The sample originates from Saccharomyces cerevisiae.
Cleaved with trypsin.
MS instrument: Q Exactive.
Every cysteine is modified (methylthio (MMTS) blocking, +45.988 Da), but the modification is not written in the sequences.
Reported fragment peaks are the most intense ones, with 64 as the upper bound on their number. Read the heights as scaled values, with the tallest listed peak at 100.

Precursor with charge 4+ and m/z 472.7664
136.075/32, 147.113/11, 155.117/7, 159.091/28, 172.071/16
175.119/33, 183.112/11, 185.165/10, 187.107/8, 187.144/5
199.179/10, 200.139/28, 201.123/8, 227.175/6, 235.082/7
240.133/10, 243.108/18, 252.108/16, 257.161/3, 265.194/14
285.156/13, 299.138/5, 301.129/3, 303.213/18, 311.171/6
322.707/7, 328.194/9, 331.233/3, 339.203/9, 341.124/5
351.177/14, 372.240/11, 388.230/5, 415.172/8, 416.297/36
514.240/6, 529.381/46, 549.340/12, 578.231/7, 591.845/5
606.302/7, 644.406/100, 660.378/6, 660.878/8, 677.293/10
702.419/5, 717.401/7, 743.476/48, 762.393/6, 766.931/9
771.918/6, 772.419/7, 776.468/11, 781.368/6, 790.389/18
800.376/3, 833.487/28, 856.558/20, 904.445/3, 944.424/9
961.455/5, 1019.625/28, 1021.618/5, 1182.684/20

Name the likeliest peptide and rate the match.
AGNIVNHYYLVDLLKR
Probability: 0.99

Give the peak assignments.
175.119 (y(1)) | 303.213 (y(2)) | 416.297 (y(3)) | 529.381 (y(4)) | 265.194 (y(4)++) | 644.406 (y(5)) | 322.707 (y(5)++) | 743.476 (y(6)) | 372.240 (y(6)++) | 856.558 (y(7)) | 1019.625 (y(8)) | 1182.684 (y(9)) | 591.845 (y(9)++) | 660.378 (y(10)++) | 717.401 (y(11)++) | 766.931 (y(12)++) | 243.108 (b(3)) | 200.139 (y(3)-NH3++) | 172.071 (int GN) | 199.179 (int LL-CO) | 227.175 (int LL) | 252.108 (int NH) | 285.156 (int GNI) | 301.129 (int HY) | 351.177 (int VNH) | 415.172 (int NHY) | 514.240 (int VNHY) | 578.231 (int NHYY) | 136.075 (Y immonium) | 660.878 (y(10)++ isotope)